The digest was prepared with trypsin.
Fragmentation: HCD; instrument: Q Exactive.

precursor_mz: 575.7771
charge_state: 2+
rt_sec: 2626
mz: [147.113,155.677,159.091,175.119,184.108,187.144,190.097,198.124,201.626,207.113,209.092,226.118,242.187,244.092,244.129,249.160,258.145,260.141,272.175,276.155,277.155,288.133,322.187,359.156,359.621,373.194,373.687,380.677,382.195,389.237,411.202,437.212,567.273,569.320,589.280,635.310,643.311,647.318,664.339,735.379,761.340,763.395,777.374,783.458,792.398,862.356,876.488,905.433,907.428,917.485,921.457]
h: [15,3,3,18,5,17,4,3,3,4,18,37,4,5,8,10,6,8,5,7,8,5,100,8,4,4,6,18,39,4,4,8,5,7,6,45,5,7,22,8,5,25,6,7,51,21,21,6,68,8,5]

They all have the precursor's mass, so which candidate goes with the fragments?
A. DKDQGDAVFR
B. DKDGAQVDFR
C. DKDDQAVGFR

DKDGAQVDFR, choice B.

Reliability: 99%
Interpreted peaks: 175.119 y1; 226.118 b2-H2O; 244.092 int. DGA; 244.129 b2; 322.187 y2; 359.156 b3; 437.212 y3; 647.318 y5-NH3; 664.339 y5; 735.379 y6; 792.398 y7; 907.428 y8